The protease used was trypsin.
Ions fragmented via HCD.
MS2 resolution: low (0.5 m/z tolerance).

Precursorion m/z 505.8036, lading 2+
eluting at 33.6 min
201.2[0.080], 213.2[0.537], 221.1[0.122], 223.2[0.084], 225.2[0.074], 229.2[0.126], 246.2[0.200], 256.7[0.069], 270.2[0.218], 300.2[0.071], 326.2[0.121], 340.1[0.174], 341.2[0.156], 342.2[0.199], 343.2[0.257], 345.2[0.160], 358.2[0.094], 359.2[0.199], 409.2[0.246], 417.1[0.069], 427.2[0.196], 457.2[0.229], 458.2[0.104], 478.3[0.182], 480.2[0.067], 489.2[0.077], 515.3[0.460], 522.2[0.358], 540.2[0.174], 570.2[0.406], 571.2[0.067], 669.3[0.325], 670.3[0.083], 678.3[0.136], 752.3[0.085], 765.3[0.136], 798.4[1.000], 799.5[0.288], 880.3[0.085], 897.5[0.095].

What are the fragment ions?
y2 = 246.2, y3 = 343.2, y4 = 457.2, y5 = 570.2, y6 = 669.3, y7 = 798.4, y8 = 897.5, b2 = 213.2, b3 = 342.2, b7 = 765.3, y3-NH3 = 326.2, y8-NH3 = 880.3, y4(2+) or y2-NH3 = 229.2, y5 M+1 = 571.2, y6 M+1 = 670.3, y7 M+1 = 799.5

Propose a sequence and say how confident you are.
LVEVLNPAR (prob. 99%)

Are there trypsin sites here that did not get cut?
Count: 0.